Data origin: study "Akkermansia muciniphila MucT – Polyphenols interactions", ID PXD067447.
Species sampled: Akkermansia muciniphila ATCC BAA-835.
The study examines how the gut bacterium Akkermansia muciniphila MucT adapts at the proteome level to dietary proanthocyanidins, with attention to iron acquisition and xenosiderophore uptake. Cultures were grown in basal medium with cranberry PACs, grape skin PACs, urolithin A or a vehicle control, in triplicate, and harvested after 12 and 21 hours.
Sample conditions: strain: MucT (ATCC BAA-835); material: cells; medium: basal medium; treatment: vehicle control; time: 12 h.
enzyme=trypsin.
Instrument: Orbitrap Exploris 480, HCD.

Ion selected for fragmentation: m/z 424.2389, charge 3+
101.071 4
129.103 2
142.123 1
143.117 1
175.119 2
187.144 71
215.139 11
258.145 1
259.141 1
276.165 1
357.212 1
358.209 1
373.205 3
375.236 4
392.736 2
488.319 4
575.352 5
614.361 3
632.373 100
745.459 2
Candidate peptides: {"AGGSKLLDGVPEK": "60%"}
Neutral mass: 1269.695 Da
Annotated peaks:
101.071 4 a2
129.103 2 y1-H2O
142.123 1 none
143.117 1 none
175.119 2 none
187.144 71 none
215.139 11 none
258.145 1 y2-H2O
259.141 1 none
276.165 1 none
357.212 1 none
358.209 1 none
373.205 3 y3
375.236 4 none
392.736 2 none
488.319 4 none
575.352 5 none
614.361 3 none
632.373 100 none
745.459 2 none
Probably co-isolated: TIGSIVTR, charge 2, m/z 423.76; its peaks: y1 175.119, b2 215.139, y2 276.165, y3 375.236, y4 488.319, y5 575.352, y6 632.373, y7 745.459